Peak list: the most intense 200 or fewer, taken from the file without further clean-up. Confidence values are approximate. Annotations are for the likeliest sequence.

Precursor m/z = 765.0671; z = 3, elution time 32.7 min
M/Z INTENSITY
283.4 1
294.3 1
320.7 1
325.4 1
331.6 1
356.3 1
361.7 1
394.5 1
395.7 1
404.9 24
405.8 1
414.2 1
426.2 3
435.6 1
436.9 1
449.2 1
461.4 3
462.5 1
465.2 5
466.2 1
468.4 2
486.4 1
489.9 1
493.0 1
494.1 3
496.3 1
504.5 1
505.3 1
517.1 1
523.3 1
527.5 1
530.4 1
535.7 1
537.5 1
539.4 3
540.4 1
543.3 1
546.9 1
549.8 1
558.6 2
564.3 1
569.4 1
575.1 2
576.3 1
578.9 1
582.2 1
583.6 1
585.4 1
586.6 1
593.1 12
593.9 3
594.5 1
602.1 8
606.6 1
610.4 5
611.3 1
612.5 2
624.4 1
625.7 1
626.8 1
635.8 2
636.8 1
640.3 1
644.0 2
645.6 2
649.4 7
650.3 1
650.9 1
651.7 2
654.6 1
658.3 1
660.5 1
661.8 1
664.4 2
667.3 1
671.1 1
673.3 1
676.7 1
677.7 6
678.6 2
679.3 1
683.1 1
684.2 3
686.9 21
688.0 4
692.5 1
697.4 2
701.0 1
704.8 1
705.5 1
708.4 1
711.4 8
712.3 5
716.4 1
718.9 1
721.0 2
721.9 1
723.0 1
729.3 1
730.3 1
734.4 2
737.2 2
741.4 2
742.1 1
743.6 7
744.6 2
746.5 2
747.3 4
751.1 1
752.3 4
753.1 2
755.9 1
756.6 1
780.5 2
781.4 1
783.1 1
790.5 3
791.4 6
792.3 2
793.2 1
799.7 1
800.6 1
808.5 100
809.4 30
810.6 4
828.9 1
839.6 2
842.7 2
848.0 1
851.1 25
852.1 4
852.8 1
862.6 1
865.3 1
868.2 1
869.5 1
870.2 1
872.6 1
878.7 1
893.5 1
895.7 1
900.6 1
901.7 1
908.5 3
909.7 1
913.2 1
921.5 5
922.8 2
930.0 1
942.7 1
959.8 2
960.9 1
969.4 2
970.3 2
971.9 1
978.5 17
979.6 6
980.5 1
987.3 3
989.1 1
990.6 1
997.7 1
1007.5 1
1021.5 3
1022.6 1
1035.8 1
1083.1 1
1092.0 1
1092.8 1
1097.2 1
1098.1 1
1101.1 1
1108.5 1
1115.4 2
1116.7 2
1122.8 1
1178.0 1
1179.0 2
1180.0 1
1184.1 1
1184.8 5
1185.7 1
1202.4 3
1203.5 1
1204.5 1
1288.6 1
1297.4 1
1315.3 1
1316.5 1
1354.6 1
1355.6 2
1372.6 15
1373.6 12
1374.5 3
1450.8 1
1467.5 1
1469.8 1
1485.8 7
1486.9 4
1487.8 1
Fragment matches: 426.2 y3; 539.4 y4; 610.4 y5; 711.4 y6; 808.5 y7; 404.9 y7²⁺; 921.5 y8; 461.4 y8²⁺; 978.5 y9; 752.3 y14²⁺; 851.1 y16²⁺; 465.2 b4; 1372.6 b13; 686.9 b13²⁺; 1485.8 b14; 790.5 y7-H2O; 593.1 b11-H2O²⁺; 649.4 b12-H2O²⁺; 466.2 b4 iso1; 540.4 y4 iso1; 611.3 y5 iso1; 712.3 y6 iso1; 809.4 y7 iso1; 979.6 y9 iso1; 1373.6 b13 iso1; 1486.9 b14 iso1
Best candidate: C(+39.99)GYTKPTPVQSLGIPTALNHR
Probability correct: 70%
Close rivals: -

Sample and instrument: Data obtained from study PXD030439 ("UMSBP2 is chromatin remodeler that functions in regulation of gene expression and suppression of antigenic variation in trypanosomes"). The sample originates from Trypanosoma brucei. Sample conditions: material: cell lysate; treatment: affinity pull-down with TbUMSBP2 bait; extract: high-salt eluate, SDS-PAGE gel band, tryptic digest. Digestion: trypsin. Fragmentation by CID; spectra measured on LTQ Orbitrap. Fragments were measured at unit resolution, so match them within 0.5 m/z.